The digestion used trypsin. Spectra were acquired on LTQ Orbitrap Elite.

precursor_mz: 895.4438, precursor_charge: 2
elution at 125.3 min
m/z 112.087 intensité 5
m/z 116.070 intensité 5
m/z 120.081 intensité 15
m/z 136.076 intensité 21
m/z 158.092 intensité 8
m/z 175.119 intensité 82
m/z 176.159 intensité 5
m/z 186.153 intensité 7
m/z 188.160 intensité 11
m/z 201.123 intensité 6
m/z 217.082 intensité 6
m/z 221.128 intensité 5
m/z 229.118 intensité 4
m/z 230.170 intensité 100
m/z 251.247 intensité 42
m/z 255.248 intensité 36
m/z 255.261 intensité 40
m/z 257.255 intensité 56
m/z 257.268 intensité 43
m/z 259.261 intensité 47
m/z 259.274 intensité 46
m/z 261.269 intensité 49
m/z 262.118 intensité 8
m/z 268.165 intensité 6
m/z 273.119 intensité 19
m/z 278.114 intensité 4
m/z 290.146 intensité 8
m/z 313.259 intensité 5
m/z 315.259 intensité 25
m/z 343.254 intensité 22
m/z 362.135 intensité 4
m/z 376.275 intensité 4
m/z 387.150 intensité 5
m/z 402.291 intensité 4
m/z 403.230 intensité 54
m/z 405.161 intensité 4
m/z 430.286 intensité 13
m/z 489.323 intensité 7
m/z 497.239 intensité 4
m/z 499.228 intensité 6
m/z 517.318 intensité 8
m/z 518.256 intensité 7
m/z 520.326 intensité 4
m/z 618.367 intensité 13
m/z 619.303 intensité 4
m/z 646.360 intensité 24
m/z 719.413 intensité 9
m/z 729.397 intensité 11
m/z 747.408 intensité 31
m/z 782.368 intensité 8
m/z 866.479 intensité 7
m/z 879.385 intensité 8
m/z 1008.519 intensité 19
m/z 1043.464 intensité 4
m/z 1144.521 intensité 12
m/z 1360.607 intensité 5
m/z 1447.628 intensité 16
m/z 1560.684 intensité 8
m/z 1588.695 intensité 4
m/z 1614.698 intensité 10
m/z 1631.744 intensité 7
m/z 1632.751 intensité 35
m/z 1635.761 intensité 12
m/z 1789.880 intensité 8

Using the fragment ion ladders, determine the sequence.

The precursor is at m/z 895.4438, its charge is 2+, and its neutral mass is 1788.873 Da.

Reading the y ions from the C-terminus, with water plus a proton (19.018) as the start:
y1 175.119: +156.101 = R
y2 290.146: +115.027 = D
y3 403.230: +113.084 = L/I
y4 518.256: +115.026 = D
y5 619.303: +101.047 = T
y6 782.368: +163.065 = Y
y? 1144.521: +362.153 = a gap, not read here
y? 1360.607: +216.086 = tentatively D + T, or E + S, order unknown
y? 1447.628: +87.021 = S
From the last y ion up to MH+: 342.25 = L/I with the terminal +229.16

b series from the N-terminal end, starting value H+ (1.007):
b1 343.254: +342.247 = L/I with the terminal +229.16
b2 430.286: +87.032 = S
b3 517.318: +87.032 = S
b4 646.360: +129.042 = E
b5 747.408: +101.048 = T
b7 1008.519: +261.111 = tentatively F + N, order unknown

What the steps support is [TMT6plex]-LSSET<261.111>YTDLDR; they leave the rest open. L stands for leucine or isoleucine, which have the same mass.

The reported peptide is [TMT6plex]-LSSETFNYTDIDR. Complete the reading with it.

Gap 261.111 -> FN (261.111)
Calculated mass 1788.873 Da; observed 1788.873 Da.

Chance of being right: 99%
Interpreted peaks: [(112.087, "imm(R-NH3)"), (120.081, "imm(F)"), (136.076, "imm(Y)"), (158.092, "y1-NH3"), (175.119, "y1"), (230.170, "whole tag"), (273.119, "y2-NH3"), (290.146, "y2"), (315.259, "a1"), (343.254, "b1"), (402.291, "a2"), (403.230, "y3"), (405.161, "internal SSET"), (430.286, "b2"), (489.323, "a3"), (517.318, "b3"), (518.256, "y4"), (618.367, "a4"), (619.303, "y5"), (646.360, "b4"), (719.413, "a5"), (729.397, "b5-H2O"), (747.408, "b5"), (782.368, "y6"), (879.385, "y7-NH3"), (1008.519, "b7"), (1144.521, "y9"), (1360.607, "y11"), (1447.628, "y12"), (1789.880, "precursor")]